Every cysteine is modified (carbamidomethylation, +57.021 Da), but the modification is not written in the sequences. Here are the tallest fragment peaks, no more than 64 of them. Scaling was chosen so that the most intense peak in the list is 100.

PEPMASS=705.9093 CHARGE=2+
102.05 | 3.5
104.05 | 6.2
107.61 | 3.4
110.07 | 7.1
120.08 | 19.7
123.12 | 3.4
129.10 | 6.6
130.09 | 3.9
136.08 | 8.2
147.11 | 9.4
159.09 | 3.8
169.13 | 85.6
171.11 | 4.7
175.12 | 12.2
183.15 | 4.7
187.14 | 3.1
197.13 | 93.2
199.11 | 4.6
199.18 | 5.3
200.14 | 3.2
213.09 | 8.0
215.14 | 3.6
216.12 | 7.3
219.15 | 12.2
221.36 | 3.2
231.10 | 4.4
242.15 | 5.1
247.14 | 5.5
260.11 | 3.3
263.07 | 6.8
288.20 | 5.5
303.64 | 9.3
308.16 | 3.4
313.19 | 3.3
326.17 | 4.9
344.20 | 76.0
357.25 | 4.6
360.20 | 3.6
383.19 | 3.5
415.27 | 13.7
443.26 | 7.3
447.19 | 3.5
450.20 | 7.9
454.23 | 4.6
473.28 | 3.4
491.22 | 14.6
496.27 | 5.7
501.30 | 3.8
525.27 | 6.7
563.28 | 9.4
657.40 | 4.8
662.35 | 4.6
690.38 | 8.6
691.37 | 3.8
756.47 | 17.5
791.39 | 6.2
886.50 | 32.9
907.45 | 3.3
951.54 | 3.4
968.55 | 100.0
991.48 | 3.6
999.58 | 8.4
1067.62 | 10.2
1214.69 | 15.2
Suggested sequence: PVFVPDVALIANR (firm)
Modified residues: none
Matched intensity: 65%
Bond coverage: 8 of 12
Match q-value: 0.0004
Source protein: Protein O-linked-mannose beta-1,4-N-acetylglucosaminyltransferase 2 (POMGNT2, Q8NAT1)
Residues: 146-158
Taxon: Homo sapiens
Measured neutral mass: 1409.804 Da
Residues the ladder does not order: P1-V2, P5-D6, A8-L9, A11-N12
Fragment assignments:
102.05 | 3.5 <unassigned>
104.05 | 6.2 <unassigned>
107.61 | 3.4 <unassigned>
110.07 | 7.1 <unassigned>
120.08 | 19.7 <Imm-F>
123.12 | 3.4 <unassigned>
129.10 | 6.6 <unassigned>
130.09 | 3.9 <unassigned>
136.08 | 8.2 <unassigned>
147.11 | 9.4 <unassigned>
159.09 | 3.8 <unassigned>
169.13 | 85.6 <a2>
171.11 | 4.7 <internal-VA>
175.12 | 12.2 <y1>
183.15 | 4.7 <unassigned>
187.14 | 3.1 <unassigned>
197.13 | 93.2 <b2>
199.11 | 4.6 <unassigned>
199.18 | 5.3 <unassigned>
200.14 | 3.2 <unassigned>
213.09 | 8.0 <internal-PD>
215.14 | 3.6 <unassigned>
216.12 | 7.3 <unassigned>
219.15 | 12.2 <internal-VF-28>
221.36 | 3.2 <unassigned>
231.10 | 4.4 <unassigned>
242.15 | 5.1 <unassigned>
247.14 | 5.5 <internal-VF>
260.11 | 3.3 <unassigned>
263.07 | 6.8 <unassigned>
288.20 | 5.5 <unassigned>
303.64 | 9.3 <unassigned>
308.16 | 3.4 <unassigned>
313.19 | 3.3 <unassigned>
326.17 | 4.9 <unassigned>
344.20 | 76.0 <b3>
357.25 | 4.6 <unassigned>
360.20 | 3.6 <y3>
383.19 | 3.5 <internal-PDVA>
415.27 | 13.7 <a4>
443.26 | 7.3 <b4>
447.19 | 3.5 <unassigned>
450.20 | 7.9 <unassigned>
454.23 | 4.6 <unassigned>
473.28 | 3.4 <y4>
491.22 | 14.6 <unassigned>
496.27 | 5.7 <unassigned>
501.30 | 3.8 <unassigned>
525.27 | 6.7 <unassigned>
563.28 | 9.4 <unassigned>
657.40 | 4.8 <y6>
662.35 | 4.6 <unassigned>
690.38 | 8.6 <unassigned>
691.37 | 3.8 <unassigned>
756.47 | 17.5 <y7>
791.39 | 6.2 <unassigned>
886.50 | 32.9 <unassigned>
907.45 | 3.3 <unassigned>
951.54 | 3.4 <unassigned>
968.55 | 100.0 <y9>
991.48 | 3.6 <unassigned>
999.58 | 8.4 <unassigned>
1067.62 | 10.2 <y10>
1214.69 | 15.2 <y11>

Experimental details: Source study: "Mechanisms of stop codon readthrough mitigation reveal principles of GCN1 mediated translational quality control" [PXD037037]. Species listed for the study: Caenorhabditis elegans and Homo sapiens. Protein digestion was performed with trypsin. Instrument = Q Exactive HF; fragmentation = HCD.